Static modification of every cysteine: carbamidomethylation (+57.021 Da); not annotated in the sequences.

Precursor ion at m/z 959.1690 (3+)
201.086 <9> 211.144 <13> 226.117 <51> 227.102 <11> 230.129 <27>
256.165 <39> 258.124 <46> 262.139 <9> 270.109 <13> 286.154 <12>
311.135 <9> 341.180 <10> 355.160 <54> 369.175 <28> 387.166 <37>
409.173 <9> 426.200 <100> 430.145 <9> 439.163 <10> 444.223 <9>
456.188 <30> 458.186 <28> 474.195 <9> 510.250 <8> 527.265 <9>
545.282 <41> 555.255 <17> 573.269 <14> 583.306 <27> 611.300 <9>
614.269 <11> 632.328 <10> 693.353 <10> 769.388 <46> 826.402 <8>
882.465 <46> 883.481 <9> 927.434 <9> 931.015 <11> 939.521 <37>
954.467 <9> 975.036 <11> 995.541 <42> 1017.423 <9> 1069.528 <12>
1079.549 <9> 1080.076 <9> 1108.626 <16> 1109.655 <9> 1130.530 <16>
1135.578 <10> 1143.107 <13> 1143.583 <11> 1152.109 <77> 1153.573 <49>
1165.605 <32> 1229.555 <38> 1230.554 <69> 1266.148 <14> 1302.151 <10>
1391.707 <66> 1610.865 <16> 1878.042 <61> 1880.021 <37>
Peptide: WAESVPQEAPGLSNTSLIILHQLEDK
Chance of being right: 0.99
Other candidates: nothing close
Modified residues: none | Elemental formula: C128H203N33O42 | Theoretical neutral mass: 2874.4763 Da | Error: +3.1 ppm | Backbone bonds with an ion: 13 of 25 | Protein: Nuclear pore complex protein Nup133 (Nup133, Q8R0G9) | Position in protein: 578-603 | Order taken from the database: W1-A2, P6-E8, P10-L12, S13-L17, Q22-E24, D25-K26
Fragment assignments: 262.139 -> y(2), 632.328 -> y(5), 769.388 -> y(6), 882.465 -> y(7), 995.541 -> y(8), 1108.626 -> y(9), 1610.865 -> y(14), 1878.042 -> y(17), 939.521 -> y(17)^2, 975.036 -> y(18)^2, 1152.109 -> y(21)^2, 258.124 -> b(2), 387.166 -> b(3), 474.195 -> b(4), 573.269 -> b(5), 927.434 -> b(8), 931.015 -> y(17)-NH3^2, 1143.107 -> y(21)-H2O^2, 1143.583 -> y(21)-NH3^2, 456.188 -> b(4)-H2O, 555.255 -> b(5)-H2O, 230.129 -> a(2), 226.117 -> internal APG, 355.160 -> internal PQE, 426.200 -> internal PQEA

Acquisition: Organism(s): Mus musculus. Conditions of this sample: material: whole brain; genotype: microglia-specific Grb2 knockout (Cx3cr1-Cre Grb2 fl/fl); health: hydrocephalus. Enzymatic digestion was performed using trypsin. The instrument was Q Exactive Plus, and the fragmentation method was HCD.